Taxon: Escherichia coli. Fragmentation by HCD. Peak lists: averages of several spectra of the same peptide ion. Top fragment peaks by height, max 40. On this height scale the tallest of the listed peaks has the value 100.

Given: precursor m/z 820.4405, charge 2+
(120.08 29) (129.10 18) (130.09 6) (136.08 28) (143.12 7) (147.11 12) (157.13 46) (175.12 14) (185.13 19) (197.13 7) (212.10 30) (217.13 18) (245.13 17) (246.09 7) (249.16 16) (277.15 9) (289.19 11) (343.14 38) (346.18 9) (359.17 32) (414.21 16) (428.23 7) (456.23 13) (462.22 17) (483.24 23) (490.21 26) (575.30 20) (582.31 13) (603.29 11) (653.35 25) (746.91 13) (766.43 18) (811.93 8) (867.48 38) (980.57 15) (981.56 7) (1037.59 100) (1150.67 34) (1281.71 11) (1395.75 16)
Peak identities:
120.08,Imm-F
157.13,IA-CO internal
175.12,y1+
185.13,IA internal
212.10,PN internal
217.13,a2+
245.13,b2+
246.09,NM internal
343.14,PNM internal
346.18,y3+
359.17,b3+
456.23,PNMI internal
462.22,a4+
483.24,y4+
490.21,b4+
575.30,a5+
582.31,y5+
603.29,b5+
653.35,y6+
746.91,y14++
766.43,y7+
811.93,precursor-NH3++
867.48,y8+
980.57,y9+
981.56,y9+ iso1
1037.59,y10+
1150.67,y11+
1281.71,y12+
1395.75,y13+
Best hit: FPNMIGLTIAVHNGR
Estimated probability: 0.99
Runners-up: n/a
Modified residues: none | Elemental formula: C73H118N22O19S | Monoisotopic mass: 1638.8664 Da | Explained intensity: 83% | Cleavages seen: 13 of 14 | Protein match: Small ribosomal subunit protein uS19 (rpsS, P0A7U3) | Residues: 41-55